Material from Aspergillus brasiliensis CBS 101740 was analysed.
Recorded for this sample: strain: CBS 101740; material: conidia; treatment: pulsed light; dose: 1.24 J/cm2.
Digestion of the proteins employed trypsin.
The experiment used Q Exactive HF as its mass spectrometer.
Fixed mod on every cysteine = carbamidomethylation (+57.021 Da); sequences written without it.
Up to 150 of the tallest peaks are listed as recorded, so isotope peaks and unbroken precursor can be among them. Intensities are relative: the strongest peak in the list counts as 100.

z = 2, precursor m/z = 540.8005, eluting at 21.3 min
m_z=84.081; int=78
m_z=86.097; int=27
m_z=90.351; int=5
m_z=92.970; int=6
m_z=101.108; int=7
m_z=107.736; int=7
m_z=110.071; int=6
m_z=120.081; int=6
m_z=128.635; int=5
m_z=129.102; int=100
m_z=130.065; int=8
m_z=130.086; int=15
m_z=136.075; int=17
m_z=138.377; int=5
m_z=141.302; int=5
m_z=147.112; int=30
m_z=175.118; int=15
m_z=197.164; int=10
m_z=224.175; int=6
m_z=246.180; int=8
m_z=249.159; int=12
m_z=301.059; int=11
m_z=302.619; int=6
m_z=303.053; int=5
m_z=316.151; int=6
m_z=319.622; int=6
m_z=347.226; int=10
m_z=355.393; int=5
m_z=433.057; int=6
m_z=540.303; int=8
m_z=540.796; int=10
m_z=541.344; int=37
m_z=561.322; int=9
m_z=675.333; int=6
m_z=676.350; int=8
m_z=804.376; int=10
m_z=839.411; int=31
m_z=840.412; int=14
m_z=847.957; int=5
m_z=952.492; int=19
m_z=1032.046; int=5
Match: KLYDVDTVK
P(correct): 99%
PTMs: none; Monoisotopic mass: 1079.5863 Da; Error: +0.2 ppm; Matched intensity: 67%; Bond coverage: 7 of 8; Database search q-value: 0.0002; Measured neutral mass: 1079.586 Da
Peak labels: 84.08 Imm-K-NH3, 86.10 Imm-L/I, 101.11 a1, 129.10 y1-H2O, 130.09 y1-NH3, 136.08 Imm-Y, 147.11 y1, 224.18 b2-H2O, 246.18 y2, 316.15 int(VDT), 347.23 y3, 540.80 p++, 561.32 y5, 676.35 y6, 839.41 y7, 840.41 y7 isotope, 952.49 y8